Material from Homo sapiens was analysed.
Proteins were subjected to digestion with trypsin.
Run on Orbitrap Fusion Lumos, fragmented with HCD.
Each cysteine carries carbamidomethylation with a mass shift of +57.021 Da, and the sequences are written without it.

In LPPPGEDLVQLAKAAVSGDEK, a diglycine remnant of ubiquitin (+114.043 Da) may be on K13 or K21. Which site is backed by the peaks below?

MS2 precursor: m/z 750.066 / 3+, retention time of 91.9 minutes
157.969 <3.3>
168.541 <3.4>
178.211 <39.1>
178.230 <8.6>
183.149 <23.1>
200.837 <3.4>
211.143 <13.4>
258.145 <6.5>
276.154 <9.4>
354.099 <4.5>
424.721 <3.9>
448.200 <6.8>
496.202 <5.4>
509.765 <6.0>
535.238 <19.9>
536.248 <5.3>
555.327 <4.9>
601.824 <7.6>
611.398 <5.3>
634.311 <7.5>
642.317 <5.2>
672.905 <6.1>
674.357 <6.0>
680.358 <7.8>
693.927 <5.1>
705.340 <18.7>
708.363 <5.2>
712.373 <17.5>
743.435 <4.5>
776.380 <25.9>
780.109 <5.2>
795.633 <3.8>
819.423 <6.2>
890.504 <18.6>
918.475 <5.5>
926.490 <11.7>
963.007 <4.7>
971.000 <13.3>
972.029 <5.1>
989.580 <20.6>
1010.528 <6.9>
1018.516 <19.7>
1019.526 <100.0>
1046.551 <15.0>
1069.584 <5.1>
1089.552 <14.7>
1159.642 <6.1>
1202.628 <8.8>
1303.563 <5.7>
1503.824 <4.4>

Site = K13; peptide = LPPPGEDLVQLAK[GG]AAVSGDEK. The evidence from y5 at 535.238, y7 at 705.340 and y8 at 776.380 fits K13 and not K21.

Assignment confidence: confident
Fragment assignments: 183.149 a2 | 211.143 b2 | 258.145 y2-H2O | 276.154 y2 | 448.200 y4 | 496.202 internal PPGED | 509.765 y9++ | 535.238 y5 | 555.327 internal QLAK[GG] | 601.824 y11++ | 634.311 y6 | 705.340 y7 | 712.373 y20+++ | 776.380 y8 | 819.423 b8 | 971.000 y18++ | 1010.528 y19-H2O++ | 1018.516 y9 | 1019.526 y19++ | 1046.551 b10 | 1089.552 y10 | 1159.642 b11 | 1202.628 y11